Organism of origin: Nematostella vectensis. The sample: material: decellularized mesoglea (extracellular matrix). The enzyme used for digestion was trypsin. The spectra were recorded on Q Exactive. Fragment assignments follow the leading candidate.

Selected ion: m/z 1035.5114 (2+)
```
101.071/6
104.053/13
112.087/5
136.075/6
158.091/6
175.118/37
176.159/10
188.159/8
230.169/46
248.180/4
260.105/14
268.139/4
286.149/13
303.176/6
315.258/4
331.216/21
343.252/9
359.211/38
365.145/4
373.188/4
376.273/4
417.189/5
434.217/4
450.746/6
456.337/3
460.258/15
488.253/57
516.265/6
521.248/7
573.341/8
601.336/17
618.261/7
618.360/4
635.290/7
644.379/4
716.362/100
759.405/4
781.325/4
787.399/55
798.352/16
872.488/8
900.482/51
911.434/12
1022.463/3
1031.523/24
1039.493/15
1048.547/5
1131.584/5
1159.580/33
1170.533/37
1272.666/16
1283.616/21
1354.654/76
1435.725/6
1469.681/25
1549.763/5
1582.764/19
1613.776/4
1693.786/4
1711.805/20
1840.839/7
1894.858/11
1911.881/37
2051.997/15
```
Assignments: y1 +R (175.118) | y2 +Q (303.176) | y3 +M (434.217) | y4 +S (521.248) | y5 +N (635.290) | y6 +Y (798.352) | y7 +I (911.434) | y8 +Q (1039.493) | y9 +M (1170.533) | y10 +I (1283.616) | y11 +A (1354.654) | y12 +D (1469.681) | y13 +L (1582.764) | y14 +E (1711.805) | b1 +(+229.16)-E (359.211) | b2 +E (488.253) | b3 +L (601.336) | b4 +D (716.362) | b5 +A (787.399) | b6 +I (900.482) | b7 +M (1031.523) | b8 +Q (1159.580) | b9 +I (1272.666) | b10 +Y (1435.725) | b11 +N (1549.763) | y1-NH3 (158.091) | y2-NH3 (286.149) | y3-NH3 (417.189) | y5-NH3 (618.261) | y6-NH3 (781.325) | y8-NH3 (1022.463) | y14-H2O (1693.786) | a1 (331.216) | a2 (460.258) | a3 (573.341) | a5 (759.405) | a6 (872.488) | a8 (1131.584) | int(MQ) (260.105) | int(YNS) (365.145) | int(IMQ) (373.188) | imm(Q) (101.071) | imm(M) (104.053) | imm(R-NH3) (112.087) | imm(Y) (136.075) | intact tag (230.169)
Likeliest peptide: (+229.16)-EELDAIMQIYNSMQR (very strong)
Modifications: a TMT 6/10/11-plex tag on the N-terminus | Molecular formula: C85[13C]4H145N22[15N]O29S2 | Error: -2.0 ppm | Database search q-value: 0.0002 | Protein: Fibrillar collagen NC1 domain-containing protein (NEMVEDRAFT_v1g240903, A7RV65) | Location: 115-129 | Taxon: Nematostella vectensis | Precursor neutral mass: 2069.008 Da | Order not fixed by the main ion series: none